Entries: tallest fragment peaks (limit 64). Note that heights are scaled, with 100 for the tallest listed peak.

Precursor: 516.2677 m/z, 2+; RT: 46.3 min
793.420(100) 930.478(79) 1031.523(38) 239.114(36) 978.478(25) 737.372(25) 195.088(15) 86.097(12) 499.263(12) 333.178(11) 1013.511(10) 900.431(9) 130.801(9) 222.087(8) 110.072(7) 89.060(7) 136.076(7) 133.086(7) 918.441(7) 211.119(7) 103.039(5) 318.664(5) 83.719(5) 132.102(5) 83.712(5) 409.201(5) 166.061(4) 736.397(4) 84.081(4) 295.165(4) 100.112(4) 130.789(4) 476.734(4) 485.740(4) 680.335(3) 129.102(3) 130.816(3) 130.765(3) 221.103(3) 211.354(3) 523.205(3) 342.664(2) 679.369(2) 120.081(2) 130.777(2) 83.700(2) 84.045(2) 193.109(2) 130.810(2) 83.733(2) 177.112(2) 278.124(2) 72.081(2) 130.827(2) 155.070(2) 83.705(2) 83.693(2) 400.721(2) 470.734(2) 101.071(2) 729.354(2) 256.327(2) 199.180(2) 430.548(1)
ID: THGGRIDYI (almost certain)
PTMs: none | Elemental formula: C45H70N14O14 | Theoretical neutral mass: 1030.5196 Da | Precursor error: +1.2 ppm | Share of listed intensity explained: 63% | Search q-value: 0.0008 | From protein: Adenine phosphoribosyltransferase (APRT, P07741) | Location: 53-61 | Precursor neutral mass: 1030.521 Da
Peak annotations:
  132.102 y1
  295.165 y2
  736.397 y6
  793.420 y7
  930.478 y8
  239.114 b2
  737.372 b7
  900.431 b8
  221.103 b2-H2O
  278.124 b3-H2O
  211.119 a2
  1031.523 precursor
  195.088 int(HG)
  86.097 imm(L/I)
  110.072 imm(H)
  136.076 imm(Y)

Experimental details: Source organism: Homo sapiens. Sample details: material: lung tumor tissue; clinical group: non-small cell lung carcinoma; extract: MHC class I immunoprecipitation (W6/32), eluted peptides. These peptides were analyzed without prior protease digestion. Measurements were performed with orbitrap as the instrument.